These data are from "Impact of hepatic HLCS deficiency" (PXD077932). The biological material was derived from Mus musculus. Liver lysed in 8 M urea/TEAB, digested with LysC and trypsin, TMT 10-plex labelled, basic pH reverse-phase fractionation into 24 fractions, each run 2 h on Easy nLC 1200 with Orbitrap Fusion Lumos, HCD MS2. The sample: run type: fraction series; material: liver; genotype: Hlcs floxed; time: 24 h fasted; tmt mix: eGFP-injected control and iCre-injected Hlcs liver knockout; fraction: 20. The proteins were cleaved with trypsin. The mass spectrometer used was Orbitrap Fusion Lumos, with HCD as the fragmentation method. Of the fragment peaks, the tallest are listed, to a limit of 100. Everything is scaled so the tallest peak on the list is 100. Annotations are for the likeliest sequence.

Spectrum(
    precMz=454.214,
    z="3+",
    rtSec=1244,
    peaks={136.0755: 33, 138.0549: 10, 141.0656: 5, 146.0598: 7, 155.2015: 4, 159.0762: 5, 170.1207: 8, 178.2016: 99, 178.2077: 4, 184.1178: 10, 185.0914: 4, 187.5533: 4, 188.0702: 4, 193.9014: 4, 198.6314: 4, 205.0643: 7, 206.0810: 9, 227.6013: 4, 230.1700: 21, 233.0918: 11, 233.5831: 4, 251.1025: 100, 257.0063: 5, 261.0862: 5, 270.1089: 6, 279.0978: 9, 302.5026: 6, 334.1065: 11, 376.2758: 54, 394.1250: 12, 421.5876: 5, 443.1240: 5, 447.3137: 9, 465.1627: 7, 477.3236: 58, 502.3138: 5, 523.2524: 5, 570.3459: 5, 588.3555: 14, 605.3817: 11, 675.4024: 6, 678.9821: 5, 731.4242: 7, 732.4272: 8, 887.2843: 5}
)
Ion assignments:
ion	m/z
y1 +K[+229.1629]	376.2758
y2 +T	477.3236
y3 +Q	605.3817
b2 +DY	279.0978
b3 +D	394.1250
b4 +A	465.1627
y3-NH3	588.3555
y5-H2O	731.4242
b2-H2O	261.0862
a2	251.1025
internal-M[+15.9949]G	205.0643
internal-DAM[+15.9949]	334.1065
Y immonium	136.0755
tag ion	230.1700
Proposed peptides:
1. DYDAM[+15.9949]GSQTK[+229.1629] (99%)
Mods: oxidation on M5 and a TMT 6/10/11-plex tag on K10
Chemical formula: C53[13C]4H90N13[15N]O22S
Calculated mass: 1359.6179 Da
Backbone bonds with an ion: 6 of 9
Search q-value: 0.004
Protein match: RuvB-like 2 (Ruvbl2, Q9WTM5)
Protein's organism: Mus musculus